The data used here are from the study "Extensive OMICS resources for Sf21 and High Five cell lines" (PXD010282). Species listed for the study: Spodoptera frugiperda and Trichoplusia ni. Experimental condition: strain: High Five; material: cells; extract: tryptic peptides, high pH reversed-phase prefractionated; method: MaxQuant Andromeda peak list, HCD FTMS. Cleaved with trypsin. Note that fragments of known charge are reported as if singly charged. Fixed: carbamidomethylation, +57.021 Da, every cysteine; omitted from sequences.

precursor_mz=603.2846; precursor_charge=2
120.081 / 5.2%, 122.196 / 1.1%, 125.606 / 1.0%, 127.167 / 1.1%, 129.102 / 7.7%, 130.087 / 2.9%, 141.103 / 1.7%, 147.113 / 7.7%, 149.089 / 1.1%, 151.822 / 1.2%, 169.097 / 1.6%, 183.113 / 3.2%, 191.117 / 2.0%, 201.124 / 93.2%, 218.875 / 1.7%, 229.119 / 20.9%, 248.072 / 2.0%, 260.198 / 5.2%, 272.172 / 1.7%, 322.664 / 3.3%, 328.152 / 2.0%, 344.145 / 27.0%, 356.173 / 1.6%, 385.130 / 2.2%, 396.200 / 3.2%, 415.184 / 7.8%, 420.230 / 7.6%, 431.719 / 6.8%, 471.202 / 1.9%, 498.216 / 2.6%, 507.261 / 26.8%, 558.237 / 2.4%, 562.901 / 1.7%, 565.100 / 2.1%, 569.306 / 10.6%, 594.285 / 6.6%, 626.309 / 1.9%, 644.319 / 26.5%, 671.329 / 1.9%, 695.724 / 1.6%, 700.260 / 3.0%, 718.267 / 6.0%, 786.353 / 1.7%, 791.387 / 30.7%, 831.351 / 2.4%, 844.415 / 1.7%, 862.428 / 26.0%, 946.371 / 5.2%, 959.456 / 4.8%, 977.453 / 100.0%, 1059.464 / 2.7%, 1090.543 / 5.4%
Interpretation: DIDAFHSCLK 99%
Modified residues: only the fixed ones
Precursor mass error: -0.0 ppm
Bonds covered: 9 of 9
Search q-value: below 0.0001
Order not shown by the fragments: none
What each peak is: 147.113 y1, 260.198 y2, 420.230 y3, 507.261 y4, 644.319 y5, 322.664 y5²⁺, 791.387 y6, 396.200 y6²⁺, 862.428 y7, 431.719 y7²⁺, 977.453 y8, 1090.543 y9, 229.119 b2, 344.145 b3, 415.184 b4, 786.353 b7, 946.371 b8, 1059.464 b9, 129.102 y1-H2O, 130.087 y1-NH3, 626.309 y5-H2O, 844.415 y7-H2O, 959.456 y8-H2O, 201.124 a2, 594.285 precursor-H2O²⁺, 248.072 internal SC, 356.173 internal AFH, 385.130 internal HSC, 471.202 internal DAFH, 498.216 internal HSCL, 120.081 Imm-F